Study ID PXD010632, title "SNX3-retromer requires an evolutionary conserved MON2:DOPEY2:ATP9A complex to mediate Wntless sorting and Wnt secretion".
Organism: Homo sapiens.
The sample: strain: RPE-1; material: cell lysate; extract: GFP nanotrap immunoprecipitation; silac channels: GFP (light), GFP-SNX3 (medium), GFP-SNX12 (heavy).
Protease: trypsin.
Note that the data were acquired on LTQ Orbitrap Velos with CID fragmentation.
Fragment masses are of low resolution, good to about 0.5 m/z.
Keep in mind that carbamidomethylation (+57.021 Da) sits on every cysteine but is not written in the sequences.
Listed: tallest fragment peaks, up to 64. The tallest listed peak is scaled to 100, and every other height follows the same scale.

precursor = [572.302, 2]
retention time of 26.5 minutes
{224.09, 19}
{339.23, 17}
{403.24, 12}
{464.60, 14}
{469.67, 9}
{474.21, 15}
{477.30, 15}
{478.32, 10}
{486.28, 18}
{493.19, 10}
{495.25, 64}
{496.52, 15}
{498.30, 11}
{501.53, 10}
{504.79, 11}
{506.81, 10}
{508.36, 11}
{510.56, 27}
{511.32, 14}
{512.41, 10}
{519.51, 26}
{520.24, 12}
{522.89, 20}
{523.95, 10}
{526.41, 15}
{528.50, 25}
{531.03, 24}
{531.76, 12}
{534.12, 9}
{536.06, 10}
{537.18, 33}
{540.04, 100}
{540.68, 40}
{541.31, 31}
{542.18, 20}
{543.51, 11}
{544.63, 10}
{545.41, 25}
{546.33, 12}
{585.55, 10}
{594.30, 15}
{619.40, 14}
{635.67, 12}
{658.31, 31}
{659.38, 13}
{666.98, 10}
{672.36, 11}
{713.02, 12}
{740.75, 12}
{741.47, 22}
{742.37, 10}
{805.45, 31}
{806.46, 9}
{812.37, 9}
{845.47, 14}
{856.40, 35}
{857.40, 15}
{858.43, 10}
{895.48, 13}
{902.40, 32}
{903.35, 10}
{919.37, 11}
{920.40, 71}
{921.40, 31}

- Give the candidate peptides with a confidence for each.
  SK(+8)DFVQVM(ox)R(+10)
Confidence: confident

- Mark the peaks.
  658.31 y5
805.45 y6
403.24 y6++
920.40 y7
224.09 b2
339.23 b3
486.28 b4
812.37 b7
659.38 y5 iso1
806.46 y6 iso1
921.40 y7 iso1

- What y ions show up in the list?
  y5, y6 and y7.

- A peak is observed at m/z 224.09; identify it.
  m/z 224.09 = b2; the first 2 residues (SK), charge 1+.

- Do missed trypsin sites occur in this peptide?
  None.

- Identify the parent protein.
  DNA-dependent protein kinase catalytic subunit (PRKDC, P78527), residues 2417 to 2425.